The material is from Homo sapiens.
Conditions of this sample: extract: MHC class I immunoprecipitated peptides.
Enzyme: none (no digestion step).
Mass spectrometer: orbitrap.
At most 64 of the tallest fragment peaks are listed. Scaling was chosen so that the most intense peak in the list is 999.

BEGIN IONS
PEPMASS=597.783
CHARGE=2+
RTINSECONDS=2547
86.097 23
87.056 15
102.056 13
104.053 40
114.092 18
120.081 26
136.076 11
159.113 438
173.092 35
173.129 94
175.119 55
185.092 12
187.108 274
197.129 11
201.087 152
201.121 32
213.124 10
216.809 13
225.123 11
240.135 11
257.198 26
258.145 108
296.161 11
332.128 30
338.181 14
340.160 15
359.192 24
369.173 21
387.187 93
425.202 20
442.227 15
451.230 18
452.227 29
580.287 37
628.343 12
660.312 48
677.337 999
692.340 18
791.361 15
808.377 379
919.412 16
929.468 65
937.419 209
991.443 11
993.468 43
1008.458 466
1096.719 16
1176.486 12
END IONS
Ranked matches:
- SVAEMPQNYR | near certain
Calculated mass: 1193.5499 Da; Matched intensity: 87%; Protein match: E3 ubiquitin/ISG15 ligase TRIM25 (TRIM25, Q14258); Residues: 480-489; Neutral mass: 1193.551 Da
Peaks accounted for:
87.06 → N immonium
102.06 → E immonium
104.05 → M immonium
136.08 → Y immonium
159.11 → a2
173.09 → int. AE-CO
175.12 → y1
187.11 → b2
201.09 → int. AE
240.14 → b3-H2O
258.15 → b3
332.13 → int. AEM
338.18 → y2
340.16 → int. PQN
359.19 → a4
369.17 → b4-H2O
387.19 → b4
452.23 → y3
580.29 → y4
660.31 → y5-NH3
677.34 → y5
808.38 → y6
919.41 → y7-H2O
937.42 → y7
1008.46 → y8